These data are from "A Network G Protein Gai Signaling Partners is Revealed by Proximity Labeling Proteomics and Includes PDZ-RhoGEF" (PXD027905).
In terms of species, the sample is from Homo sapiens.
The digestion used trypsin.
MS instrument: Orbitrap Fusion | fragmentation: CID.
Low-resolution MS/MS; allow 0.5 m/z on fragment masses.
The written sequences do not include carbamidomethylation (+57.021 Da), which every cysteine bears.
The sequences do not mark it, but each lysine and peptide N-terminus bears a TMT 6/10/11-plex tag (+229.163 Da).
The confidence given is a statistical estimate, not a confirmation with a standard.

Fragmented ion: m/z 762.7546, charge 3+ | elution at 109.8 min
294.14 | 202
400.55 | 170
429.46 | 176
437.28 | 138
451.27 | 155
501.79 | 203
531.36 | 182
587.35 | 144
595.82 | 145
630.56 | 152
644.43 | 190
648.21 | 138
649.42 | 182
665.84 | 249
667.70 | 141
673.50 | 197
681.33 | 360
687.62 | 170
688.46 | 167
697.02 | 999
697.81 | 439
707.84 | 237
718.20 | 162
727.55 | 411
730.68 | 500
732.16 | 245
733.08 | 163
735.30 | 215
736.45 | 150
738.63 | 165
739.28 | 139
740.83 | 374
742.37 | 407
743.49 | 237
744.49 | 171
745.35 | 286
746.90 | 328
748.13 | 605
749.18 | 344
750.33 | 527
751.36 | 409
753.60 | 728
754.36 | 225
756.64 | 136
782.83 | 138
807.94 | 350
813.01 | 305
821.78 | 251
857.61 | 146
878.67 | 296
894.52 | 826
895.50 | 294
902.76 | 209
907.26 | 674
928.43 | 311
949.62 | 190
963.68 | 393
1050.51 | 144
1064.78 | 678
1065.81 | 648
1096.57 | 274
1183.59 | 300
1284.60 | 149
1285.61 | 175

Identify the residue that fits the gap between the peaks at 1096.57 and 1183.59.
The gap is 87.02, which matches serine (S), residue mass 87.03.

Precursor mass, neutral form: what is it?
2285.242 Da; that is (m/z − 1.00728) times 3.

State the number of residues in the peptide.
It contains 16 residues.

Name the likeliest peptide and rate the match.
KVNTTTSSDSYIGLWR
P(correct): 99%

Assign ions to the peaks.
451.27 is b4^2, 501.79 is b5^2, 531.36 is y4, 587.35 is b1, 595.82 is b7^2, 630.56 is b8-H2O^2, 644.43 is y5, 697.02 is b9^2, 740.83 is b10^2, 813.01 is b11-H2O^2, 878.67 is b12^2, 894.52 is y7, 895.50 is y7+i, 907.26 is b13^2, 963.68 is b14^2, 1096.57 is y9, 1183.59 is y10, 1284.60 is y11

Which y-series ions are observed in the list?
y4, y5, y7, y9, y10 and y11.